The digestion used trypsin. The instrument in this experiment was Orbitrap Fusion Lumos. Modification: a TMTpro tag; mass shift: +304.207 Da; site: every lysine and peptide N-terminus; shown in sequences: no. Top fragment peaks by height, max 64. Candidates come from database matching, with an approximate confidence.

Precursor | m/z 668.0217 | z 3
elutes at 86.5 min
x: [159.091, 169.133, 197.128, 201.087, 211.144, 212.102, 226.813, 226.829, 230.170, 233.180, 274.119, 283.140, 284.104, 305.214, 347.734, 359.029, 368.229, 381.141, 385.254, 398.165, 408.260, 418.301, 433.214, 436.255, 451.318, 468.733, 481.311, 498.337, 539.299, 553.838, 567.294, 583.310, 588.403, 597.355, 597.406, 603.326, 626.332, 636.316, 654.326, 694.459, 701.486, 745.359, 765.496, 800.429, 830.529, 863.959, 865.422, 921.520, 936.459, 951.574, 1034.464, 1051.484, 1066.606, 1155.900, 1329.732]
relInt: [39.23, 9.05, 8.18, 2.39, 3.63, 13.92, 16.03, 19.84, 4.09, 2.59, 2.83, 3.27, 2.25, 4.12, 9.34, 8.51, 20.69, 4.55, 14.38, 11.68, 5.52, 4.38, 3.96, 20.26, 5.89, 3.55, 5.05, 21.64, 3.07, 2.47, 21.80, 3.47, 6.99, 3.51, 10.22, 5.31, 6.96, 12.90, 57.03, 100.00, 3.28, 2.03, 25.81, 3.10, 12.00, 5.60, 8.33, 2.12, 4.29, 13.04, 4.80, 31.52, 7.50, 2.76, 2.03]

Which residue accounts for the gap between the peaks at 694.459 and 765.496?
Here the gap is 71.037, a match for alanine (A) with its residue mass of 71.037.

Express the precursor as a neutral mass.
2001.043 Da, from (m/z − 1.00728) × 3.

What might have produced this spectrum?
MMSPNADWAPVLPIR (99%)

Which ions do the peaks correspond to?
y3+ (385.25), y4+ (498.34), y5+ (597.41), y6+ (694.46), y6++ (347.73), y7+ (765.50), y8+ (951.57), y9+ (1066.61), b1+ (436.26), b2+ (567.29), b3+ (654.33), b5+ (865.42), b6+ (936.46), b7+ (1051.48), y3-NH3+ (368.23), y4-NH3+ (481.31), b3-H2O+ (636.32), b7-NH3+ (1034.46), a1+ (408.26), a2+ (539.30), a3+ (626.33), internal PV-CO (169.13), internal PV (197.13), internal LP (211.14), internal PN (212.10), internal PNA (283.14), internal PNAD (398.17), imm W (159.09), cleaved tag (305.21)

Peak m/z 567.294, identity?
m/z 567.294 is identified as b2+, representing the first 2 residues (MM), charge 1+.

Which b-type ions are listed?
b1, b2, b3, b5, b6 and b7.

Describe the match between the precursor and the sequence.
The calculated m/z equals 668.0240; accordingly, the error equals -3.4 ppm.

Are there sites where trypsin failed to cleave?
No missed sites.